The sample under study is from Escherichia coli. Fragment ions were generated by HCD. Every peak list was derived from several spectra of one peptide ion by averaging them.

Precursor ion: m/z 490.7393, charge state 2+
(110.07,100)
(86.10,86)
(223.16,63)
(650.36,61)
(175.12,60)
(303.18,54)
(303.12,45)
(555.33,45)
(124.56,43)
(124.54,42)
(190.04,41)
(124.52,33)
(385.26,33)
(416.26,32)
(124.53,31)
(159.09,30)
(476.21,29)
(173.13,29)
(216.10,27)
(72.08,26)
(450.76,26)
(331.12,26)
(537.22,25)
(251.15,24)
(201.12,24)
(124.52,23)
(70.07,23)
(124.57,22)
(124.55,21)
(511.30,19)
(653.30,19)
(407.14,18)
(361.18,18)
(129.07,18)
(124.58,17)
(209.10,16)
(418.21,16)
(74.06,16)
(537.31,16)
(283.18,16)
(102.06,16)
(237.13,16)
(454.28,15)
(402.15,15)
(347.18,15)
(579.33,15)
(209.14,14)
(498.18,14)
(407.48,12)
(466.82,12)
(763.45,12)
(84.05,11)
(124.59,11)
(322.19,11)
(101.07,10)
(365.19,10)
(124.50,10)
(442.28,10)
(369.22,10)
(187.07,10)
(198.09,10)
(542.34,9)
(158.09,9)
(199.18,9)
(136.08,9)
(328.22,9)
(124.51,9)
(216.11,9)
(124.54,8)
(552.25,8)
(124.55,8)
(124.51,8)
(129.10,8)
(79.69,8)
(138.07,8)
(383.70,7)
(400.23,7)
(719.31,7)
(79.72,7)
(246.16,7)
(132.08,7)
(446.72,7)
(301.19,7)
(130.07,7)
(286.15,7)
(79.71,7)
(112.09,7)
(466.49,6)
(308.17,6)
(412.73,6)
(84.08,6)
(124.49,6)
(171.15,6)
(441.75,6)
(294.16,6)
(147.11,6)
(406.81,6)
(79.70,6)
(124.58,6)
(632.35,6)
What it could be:
1) H[+79.9663]IAYLGAR (confident)
PTMs: phosphorylation on H1; Bonds covered: 7 of 7; Organism: Escherichia coli; Residues whose order the peaks leave open: none
Assignments:
86.10: imm(L/I)
110.07: imm(H)
112.09: imm(R-NH3)
136.08: imm(Y)
158.09: y_1-NH3+
175.12: y_1+
190.04: a_1+
246.16: y_2+
286.15: y_3-NH3+
303.12: a_2+
303.18: y_3+
331.12: b_2+
402.15: b_3+
416.26: y_4+
441.75: parent-H3PO4++
579.33: y_5+
650.36: y_6+
763.45: y_7+